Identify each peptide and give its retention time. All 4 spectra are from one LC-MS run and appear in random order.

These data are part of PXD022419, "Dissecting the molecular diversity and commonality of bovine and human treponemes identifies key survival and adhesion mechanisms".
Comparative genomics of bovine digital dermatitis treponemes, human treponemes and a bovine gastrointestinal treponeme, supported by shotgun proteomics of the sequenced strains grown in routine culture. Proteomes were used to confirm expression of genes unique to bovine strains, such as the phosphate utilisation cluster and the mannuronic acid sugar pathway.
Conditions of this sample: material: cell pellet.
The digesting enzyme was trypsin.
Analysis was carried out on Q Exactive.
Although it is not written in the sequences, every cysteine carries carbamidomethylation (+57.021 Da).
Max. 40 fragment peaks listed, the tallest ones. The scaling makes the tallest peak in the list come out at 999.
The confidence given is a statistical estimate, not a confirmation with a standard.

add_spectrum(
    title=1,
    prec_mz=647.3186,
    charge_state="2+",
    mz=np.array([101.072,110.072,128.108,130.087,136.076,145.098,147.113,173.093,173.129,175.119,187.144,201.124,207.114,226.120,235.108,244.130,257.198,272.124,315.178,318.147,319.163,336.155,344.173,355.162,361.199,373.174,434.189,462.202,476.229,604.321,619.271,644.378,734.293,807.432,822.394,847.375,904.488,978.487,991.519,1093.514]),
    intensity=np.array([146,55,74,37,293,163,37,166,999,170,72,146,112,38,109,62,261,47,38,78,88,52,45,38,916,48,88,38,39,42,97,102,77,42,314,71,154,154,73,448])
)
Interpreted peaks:
175.119  y1
361.199  y2
476.229  y3
604.321  y4
822.394  y6
978.487  y8
1093.514  y9
201.124  b2
373.174  b4
344.173  y2-NH3
355.162  b4-H2O
173.129  a2
244.130  internal-KD
272.124  internal-VDG
318.147  internal-VSM
462.202  internal-SMKD
Leading candidate: TVDGVSMKDWR (confidence 0.99)
RT (min): 37.2

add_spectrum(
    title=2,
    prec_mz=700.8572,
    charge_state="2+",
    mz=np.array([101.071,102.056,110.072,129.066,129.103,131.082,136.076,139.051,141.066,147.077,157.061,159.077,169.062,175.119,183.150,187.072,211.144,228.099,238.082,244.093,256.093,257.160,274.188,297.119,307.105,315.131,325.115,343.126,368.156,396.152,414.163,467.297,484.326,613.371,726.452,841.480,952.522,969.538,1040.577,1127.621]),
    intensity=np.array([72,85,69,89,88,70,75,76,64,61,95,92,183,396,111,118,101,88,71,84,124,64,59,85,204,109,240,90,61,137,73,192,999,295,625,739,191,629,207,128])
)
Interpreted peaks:
175.119  y1
274.188  y2
484.326  y4
613.371  y5
726.452  y6
841.480  y7
969.538  y8
1040.577  y9
187.072  b2
257.160  y2-NH3
467.297  y4-NH3
169.062  b2-H2O
256.093  b3-H2O
343.126  b4-H2O
414.163  b5-H2O
102.056  a1
159.077  a2
183.150  internal-PI-CO
211.144  internal-PI
244.093  internal-QD
315.131  internal-AQD
101.071  Q immonium
Leading candidate: EGSSAQDLEPIVR (confidence 0.99)
RT (min): 40.2

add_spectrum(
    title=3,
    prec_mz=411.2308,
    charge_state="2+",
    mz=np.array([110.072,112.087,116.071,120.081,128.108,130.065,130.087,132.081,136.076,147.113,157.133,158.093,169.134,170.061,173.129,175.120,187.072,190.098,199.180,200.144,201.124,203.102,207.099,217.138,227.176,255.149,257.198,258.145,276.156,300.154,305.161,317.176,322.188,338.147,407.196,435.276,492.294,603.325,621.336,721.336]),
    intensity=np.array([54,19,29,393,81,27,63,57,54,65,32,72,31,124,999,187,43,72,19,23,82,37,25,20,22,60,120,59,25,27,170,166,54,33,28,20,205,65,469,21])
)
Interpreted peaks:
175.120  y1
322.188  y2
435.276  y3
492.294  y4
621.336  y5
201.124  b2
158.093  y1-NH3
305.161  y2-NH3
603.325  y5-H2O
173.129  a2
187.072  internal-EG
300.154  internal-IEG
112.087  R-NH3 immonium
120.081  F immonium
Leading candidate: SIEGLFR (confidence 0.98)
RT (min): 47.2

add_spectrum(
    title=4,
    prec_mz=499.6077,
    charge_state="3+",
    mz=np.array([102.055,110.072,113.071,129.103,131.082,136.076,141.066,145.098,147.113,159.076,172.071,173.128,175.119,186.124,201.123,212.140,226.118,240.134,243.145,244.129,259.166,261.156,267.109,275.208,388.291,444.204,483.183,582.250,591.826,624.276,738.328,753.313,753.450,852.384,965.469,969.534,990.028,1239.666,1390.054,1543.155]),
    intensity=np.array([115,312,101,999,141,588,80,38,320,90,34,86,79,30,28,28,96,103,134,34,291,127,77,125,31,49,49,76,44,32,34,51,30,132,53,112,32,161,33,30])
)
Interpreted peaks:
147.113  y1
275.208  y2
388.291  y3
969.534  y8
591.826  y11^2+
1239.666  y12
159.076  b2
129.103  y1-H2O
141.066  b2-H2O
240.134  b3-H2O
131.082  a2
172.071  internal-GGG
226.118  internal-GVS-H2O
244.129  internal-GVS
483.183  internal-SEHE
102.055  E immonium
110.072  H immonium
Leading candidate: GTVGGGVSEHEVIKK (confidence 0.99)
RT (min): 20.8